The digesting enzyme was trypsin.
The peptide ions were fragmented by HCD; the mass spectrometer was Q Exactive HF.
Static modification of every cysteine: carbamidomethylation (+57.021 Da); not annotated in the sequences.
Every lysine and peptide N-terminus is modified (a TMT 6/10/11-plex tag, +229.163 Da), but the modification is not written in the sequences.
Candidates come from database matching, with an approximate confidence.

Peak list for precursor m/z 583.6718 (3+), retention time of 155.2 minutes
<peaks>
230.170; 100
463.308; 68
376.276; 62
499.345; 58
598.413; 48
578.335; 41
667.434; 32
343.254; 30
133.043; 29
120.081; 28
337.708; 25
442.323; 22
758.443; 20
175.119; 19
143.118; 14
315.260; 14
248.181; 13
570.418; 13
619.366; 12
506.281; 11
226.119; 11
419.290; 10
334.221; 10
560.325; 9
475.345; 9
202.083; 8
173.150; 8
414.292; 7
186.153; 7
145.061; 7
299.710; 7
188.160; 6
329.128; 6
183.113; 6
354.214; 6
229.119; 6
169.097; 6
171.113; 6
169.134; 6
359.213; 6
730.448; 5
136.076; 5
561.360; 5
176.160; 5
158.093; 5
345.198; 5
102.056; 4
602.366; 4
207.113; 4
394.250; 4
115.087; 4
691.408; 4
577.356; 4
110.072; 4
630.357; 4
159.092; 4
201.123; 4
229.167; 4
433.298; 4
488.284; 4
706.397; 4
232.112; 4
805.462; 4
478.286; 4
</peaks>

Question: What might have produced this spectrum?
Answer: LVGVCVSGGLDSK
Estimated confidence: 99%
Lower-ranked matches: -

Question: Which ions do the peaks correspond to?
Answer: tag ion (230.170), y2 (463.308), y1 (376.276), b3 (499.345), b4 (598.413), y3 (578.335), b1 (343.254), C(cam) immonium (133.043), b2 (442.323), b5 (758.443), int(GL-CO) (143.118), a1 (315.260), a4 (570.418), y3-H2O (560.325), int(SGG) (202.083), int(SG) (145.061), int(LD) (229.119), int(GL) (171.113), a5 (730.448), int(LD-CO) (201.123), y6 (805.462)

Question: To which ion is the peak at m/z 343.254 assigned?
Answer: It is b1 at m/z 343.254: the first residue (L), charge 1+.